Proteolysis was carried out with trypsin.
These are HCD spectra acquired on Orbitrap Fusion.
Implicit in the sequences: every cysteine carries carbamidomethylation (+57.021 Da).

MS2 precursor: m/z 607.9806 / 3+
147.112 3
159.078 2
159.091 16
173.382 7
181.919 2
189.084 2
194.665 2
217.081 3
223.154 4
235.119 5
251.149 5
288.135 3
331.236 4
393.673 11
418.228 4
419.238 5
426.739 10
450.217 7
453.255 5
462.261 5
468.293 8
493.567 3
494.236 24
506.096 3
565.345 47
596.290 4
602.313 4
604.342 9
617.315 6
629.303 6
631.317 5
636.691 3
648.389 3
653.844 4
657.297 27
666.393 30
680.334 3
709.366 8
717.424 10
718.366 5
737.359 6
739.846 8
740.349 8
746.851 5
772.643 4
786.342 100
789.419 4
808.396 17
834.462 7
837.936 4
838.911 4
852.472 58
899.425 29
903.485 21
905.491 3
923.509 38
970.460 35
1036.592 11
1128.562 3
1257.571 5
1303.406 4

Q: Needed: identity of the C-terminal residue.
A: It is lysine (K).

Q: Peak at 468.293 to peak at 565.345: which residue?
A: The observed gap, 97.052, agrees with the residue mass of proline (P), 97.053.

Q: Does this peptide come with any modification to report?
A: No, none to report.

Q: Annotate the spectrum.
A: 147.11 -> y1, 331.24 -> y3, 468.29 -> y4, 565.35 -> y5, 666.39 -> y6, 852.47 -> y7, 426.74 -> y7²⁺, 923.51 -> y8, 462.26 -> y8²⁺, 1036.59 -> y9, 251.15 -> b2, 494.24 -> b5, 657.30 -> b6, 786.34 -> b7, 393.67 -> b7²⁺, 899.43 -> b8, 450.22 -> b8²⁺, 970.46 -> b9, 629.30 -> b11²⁺, 648.39 -> y6-H2O, 834.46 -> y7-H2O, 418.23 -> y7-NH3²⁺, 905.49 -> y8-H2O, 453.26 -> y8-H2O²⁺, 223.15 -> a2, 235.12 -> internal-PH, 288.14 -> internal-WT, 419.24 -> internal-PHLA, 159.09 -> imm. W

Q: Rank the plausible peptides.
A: HLDAGYELAWTPHLAK
Conf.: almost certain

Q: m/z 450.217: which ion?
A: The identity of the m/z 450.217 peak is b8²⁺: the first 8 residues (HLDAGYEL), charge 2+.